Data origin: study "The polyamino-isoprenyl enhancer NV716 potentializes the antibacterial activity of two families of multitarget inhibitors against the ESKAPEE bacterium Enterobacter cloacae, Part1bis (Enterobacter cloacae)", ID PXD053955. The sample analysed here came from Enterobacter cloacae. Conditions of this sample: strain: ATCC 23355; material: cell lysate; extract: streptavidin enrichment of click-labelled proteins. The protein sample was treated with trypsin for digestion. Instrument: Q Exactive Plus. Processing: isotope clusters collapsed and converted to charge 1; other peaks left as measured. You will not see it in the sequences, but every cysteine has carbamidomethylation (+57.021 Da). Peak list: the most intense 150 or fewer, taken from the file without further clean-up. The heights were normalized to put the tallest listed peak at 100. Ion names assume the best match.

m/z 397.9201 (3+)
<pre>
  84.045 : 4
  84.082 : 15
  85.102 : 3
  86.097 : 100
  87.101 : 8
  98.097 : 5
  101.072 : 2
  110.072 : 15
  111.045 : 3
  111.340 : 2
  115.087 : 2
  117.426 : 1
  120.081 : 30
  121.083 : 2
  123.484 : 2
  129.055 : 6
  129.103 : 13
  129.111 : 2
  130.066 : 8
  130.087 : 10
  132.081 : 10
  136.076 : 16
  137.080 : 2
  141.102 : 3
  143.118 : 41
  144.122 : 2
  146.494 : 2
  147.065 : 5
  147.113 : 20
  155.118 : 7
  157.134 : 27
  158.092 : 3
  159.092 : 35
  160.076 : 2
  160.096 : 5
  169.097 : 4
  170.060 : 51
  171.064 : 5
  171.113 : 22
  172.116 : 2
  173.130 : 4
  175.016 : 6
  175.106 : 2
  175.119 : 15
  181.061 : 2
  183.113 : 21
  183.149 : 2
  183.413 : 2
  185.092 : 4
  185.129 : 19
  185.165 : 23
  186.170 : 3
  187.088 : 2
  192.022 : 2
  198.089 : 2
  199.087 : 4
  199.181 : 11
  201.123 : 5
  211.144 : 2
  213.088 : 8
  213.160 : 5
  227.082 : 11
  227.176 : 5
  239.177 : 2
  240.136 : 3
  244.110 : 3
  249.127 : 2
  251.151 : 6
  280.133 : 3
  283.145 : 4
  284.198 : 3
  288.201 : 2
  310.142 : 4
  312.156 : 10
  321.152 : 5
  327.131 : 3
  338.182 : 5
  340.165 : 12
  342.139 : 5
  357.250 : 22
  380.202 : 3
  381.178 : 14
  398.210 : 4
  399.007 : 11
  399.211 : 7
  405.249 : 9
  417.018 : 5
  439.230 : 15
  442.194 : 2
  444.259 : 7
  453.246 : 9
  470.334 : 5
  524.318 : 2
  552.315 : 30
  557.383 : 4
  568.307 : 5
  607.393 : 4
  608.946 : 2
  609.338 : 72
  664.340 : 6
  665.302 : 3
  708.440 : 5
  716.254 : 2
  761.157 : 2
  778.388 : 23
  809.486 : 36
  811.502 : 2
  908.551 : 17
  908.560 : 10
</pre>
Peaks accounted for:
- 147.113: y1
- 357.250: y3
- 470.334: y4
- 607.393: y5
- 708.440: y6
- 809.486: y7
- 405.249: y7²⁺
- 908.560: y8
- 171.113: b2
- 284.198: b3
- 129.103: y1-H2O
- 130.087: y1-NH3
- 143.118: a2
- 340.165: int TTH
- 439.230: int VTTH
- 453.246: int TTHL
- 84.082: immonium K-NH3
- 86.097: immonium L/I
- 110.072: immonium H
- 87.101: immonium L/I+i
- 144.122: a2+i
- 172.116: b2+i
Proposed sequence: VALVTTHLPIK (high)
PTMs: none; Precursor mass error: -0.2 ppm; Protein match: 4-hydroxythreonine-4-phosphate dehydrogenase (pdxA, A0A7H8UKI8); Position in protein: 160-170; Observed mass: 1190.738 Da; Residues the ladder does not order: V1-A2, P9-I10